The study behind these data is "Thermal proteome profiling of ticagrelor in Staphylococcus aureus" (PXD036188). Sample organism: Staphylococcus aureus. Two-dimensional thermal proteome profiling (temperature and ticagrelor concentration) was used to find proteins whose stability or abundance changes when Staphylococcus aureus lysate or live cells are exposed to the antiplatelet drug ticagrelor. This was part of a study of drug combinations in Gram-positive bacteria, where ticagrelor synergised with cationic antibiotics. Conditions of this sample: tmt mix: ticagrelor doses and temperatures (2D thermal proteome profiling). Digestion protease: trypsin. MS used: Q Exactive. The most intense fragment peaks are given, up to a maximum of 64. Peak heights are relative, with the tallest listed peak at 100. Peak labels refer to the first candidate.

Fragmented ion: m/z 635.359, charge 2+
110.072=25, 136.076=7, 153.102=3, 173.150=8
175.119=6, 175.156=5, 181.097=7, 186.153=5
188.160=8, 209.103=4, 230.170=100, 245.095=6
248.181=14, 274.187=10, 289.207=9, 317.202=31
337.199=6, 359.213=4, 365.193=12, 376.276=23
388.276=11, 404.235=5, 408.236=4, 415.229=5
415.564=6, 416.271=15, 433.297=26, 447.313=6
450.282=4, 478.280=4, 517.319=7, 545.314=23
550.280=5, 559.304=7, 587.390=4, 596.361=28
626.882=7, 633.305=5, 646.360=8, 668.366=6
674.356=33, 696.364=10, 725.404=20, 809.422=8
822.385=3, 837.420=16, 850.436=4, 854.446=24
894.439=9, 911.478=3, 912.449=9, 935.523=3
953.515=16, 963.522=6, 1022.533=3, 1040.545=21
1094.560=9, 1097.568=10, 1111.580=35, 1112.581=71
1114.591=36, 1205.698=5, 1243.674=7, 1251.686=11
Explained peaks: 376.276 (y1 +K[+229.1629]), 433.297 (y2 +G), 596.361 (y3 +Y), 725.404 (y4 +E), 854.446 (y5 +E), 953.515 (y6 +V), 317.202 (b1 +[+229.1629]-S), 416.271 (b2 +V), 545.314 (b3 +E), 674.356 (b4 +E), 837.420 (b5 +Y), 894.439 (b6 +G), 289.207 (a1), 388.276 (a2), 517.319 (a3), 646.360 (a4), 809.422 (a5), 136.076 (imm Y), 230.170 (tag ion)
Peptide matches: {"[+229.1629]-SVEEYGK[+229.1629]": "confident, 99%"}
Mods: a TMT 6/10/11-plex tag on the N-terminus and a TMT 6/10/11-plex tag on K7; Molecular formula: C51[13C]8H94N10[15N]2O18; Share of listed intensity explained: 49%; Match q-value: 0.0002; Residues whose order the peaks leave open: none